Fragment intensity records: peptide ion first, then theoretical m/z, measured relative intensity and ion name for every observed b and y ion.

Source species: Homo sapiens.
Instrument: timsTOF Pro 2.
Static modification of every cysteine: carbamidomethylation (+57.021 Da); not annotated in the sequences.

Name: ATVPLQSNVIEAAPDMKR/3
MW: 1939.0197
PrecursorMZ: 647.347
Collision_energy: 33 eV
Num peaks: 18
323.671 100 y5(2+)
434.254 70 y3
515.771 39 y9(2+)
549.281 27 y4
622.327 61 y11(2+)
646.334 72 y5
717.371 12 y6
729.872 67 y13(2+)
786.414 52 y14(2+)
788.408 30 y7
834.941 52 y15(2+)
910.499 13 b9
917.451 85 y8
1030.535 39 y9
1129.603 29 y10
1243.646 15 y11
1330.678 12 y12
1571.821 62 y14

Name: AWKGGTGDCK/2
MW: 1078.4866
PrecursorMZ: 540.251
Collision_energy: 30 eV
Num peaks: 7
307.143 100 y2
479.192 83 y4
580.240 17 y5
637.261 31 y6
694.282 69 y7
822.377 89 y8
933.388 30 b9

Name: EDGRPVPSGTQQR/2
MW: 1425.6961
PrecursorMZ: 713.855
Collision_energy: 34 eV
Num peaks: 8
458.199 46 b4
555.252 12 b5
654.321 100 b6
773.390 8 y7
872.458 18 y8
895.427 38 b9
969.511 42 y9
1124.533 41 b11

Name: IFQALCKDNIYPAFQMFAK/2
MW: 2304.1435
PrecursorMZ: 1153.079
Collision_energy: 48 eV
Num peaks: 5
389.218 25 b3
573.340 100 b5
939.476 11 y8
976.492 61 b8
1102.539 60 y9

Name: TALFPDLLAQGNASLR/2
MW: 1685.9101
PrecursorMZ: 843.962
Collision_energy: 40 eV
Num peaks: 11
286.176 100 b3
433.245 16 b4
560.315 30 y5
617.337 74 y6
645.324 13 b6
745.395 29 y7
816.432 14 y8
929.516 35 y9
1042.600 32 y10
1254.680 69 y12
1401.749 16 y13